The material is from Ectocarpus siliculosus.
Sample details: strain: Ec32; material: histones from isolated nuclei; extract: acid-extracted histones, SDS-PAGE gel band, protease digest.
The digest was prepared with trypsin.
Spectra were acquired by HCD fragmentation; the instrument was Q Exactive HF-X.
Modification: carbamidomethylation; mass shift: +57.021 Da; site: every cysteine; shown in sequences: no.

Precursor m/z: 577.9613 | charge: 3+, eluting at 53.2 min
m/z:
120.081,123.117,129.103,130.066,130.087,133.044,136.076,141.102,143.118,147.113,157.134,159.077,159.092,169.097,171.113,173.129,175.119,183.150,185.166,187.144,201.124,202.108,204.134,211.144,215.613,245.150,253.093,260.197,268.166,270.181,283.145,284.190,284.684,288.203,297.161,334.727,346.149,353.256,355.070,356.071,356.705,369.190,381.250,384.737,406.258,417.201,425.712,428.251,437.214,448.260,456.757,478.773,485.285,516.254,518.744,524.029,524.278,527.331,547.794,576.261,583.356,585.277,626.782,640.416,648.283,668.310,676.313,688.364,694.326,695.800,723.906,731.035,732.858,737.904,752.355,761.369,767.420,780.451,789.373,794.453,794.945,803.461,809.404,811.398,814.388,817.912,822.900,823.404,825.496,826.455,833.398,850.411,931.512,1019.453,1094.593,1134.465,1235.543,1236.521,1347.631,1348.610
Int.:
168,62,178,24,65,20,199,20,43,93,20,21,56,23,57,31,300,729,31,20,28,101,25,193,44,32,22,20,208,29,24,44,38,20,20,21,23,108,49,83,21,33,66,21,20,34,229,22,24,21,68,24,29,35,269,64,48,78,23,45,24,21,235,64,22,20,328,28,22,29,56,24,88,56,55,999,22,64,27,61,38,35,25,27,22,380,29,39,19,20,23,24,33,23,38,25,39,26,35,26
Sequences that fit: {"PLGLVTDADQERFDR": 0.99}
Modified residues: none
Molecular formula: C74H118N22O26
Theoretical neutral mass: 1730.8588 Da
Mass error: +1.9 ppm
Matched intensity: 62%
Neutral mass: 1730.862 Da
Termini: one end was not made by the enzyme
Order not fixed by the main ion series: A8-D9, Q10-E11, F13-D14
Marked peaks:
* 175.119 = y1
* 437.214 = y3
* 297.161 = y4(2+)
* 850.411 = y6
* 425.712 = y6(2+)
* 518.744 = y8(2+)
* 576.261 = y9(2+)
* 626.782 = y10(2+)
* 676.313 = y11(2+)
* 732.858 = y12(2+)
* 761.369 = y13(2+)
* 817.912 = y14(2+)
* 211.144 = b2
* 268.166 = b3
* 381.250 = b4
* 833.398 = y6-NH3
* 417.201 = y6-NH3(2+)
* 1019.453 = y8-NH3
* 809.404 = y14-NH3(2+)
* 183.150 = a2
* 353.256 = a4
* 143.118 = int. LG-CO
* 171.113 = int. LG
* 173.129 = int. VT-CO
* 201.124 = int. VT
* 270.181 = int. GLV
* 120.081 = immonium F